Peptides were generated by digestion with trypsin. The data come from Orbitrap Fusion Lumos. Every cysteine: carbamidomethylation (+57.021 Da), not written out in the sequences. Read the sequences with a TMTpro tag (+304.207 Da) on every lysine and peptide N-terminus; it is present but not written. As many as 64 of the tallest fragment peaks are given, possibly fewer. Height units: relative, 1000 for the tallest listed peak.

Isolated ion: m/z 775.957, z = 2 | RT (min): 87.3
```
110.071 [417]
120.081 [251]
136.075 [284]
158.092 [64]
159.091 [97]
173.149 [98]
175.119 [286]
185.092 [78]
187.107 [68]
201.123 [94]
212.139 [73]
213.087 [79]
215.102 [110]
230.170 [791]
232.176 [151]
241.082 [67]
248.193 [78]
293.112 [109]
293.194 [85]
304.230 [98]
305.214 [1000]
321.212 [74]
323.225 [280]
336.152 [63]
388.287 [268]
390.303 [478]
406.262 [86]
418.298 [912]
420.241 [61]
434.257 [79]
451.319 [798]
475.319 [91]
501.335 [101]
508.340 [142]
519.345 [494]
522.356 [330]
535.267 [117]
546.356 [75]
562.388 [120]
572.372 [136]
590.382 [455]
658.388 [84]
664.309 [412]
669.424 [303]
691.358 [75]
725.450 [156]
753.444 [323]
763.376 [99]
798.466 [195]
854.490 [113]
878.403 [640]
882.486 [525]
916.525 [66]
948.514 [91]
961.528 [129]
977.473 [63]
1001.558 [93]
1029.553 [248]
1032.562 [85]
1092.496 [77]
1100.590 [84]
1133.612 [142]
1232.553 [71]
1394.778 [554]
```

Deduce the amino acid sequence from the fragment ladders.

The precursor ion (m/z 775.957, charge 2+) has a neutral mass of 1549.899 Da.

y series (read from the C-terminus; start 19.018, water plus a proton):
y1 451.319: +432.301 = K(+304.21)
y2 522.356: +71.037 = A
y3 669.424: +147.068 = F
y4 798.466: +129.042 = E
y5 961.528: +163.062 = Y
y6 1032.562: +71.034 = A
y7 1133.612: +101.050 = T
Spacing between the final y ion and MH+: 417.29 = L/I with the terminal +304.21

The b-ion series, read from the N-terminus, with a start of 1.007 (one proton):
b1 418.298: +417.291 = L/I with the terminal +304.21
b2 519.345: +101.047 = T
b3 590.382: +71.037 = A
b4 753.444: +163.062 = Y
b5 882.486: +129.042 = E
b6 1029.553: +147.067 = F
b7 1100.590: +71.037 = A
The gap from the last b ion to the whole peptide (MH+, less water) is 432.31, which corresponds to K(+304.21)

The matched peptide is LTAYEFAK, calculated mass 1549.900 Da. The mass differences alone cannot distinguish L from I.

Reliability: almost certain
Explained peaks: Imm-F 120.081, Imm-Y 136.075, internal YE 293.112, cleaved tag 305.214, internal TAY 336.152, a1 390.303, b1 418.298, y1 451.319, b2-H2O 501.335, b2 519.345, y2 522.356, a3 562.388, b3-H2O 572.372, b3 590.382, y3 669.424, a4 725.450, b4 753.444, y4 798.466, a5 854.490, b5 882.486, y5 961.528, a6 1001.558, b6 1029.553, y6 1032.562, b7 1100.590, y7 1133.612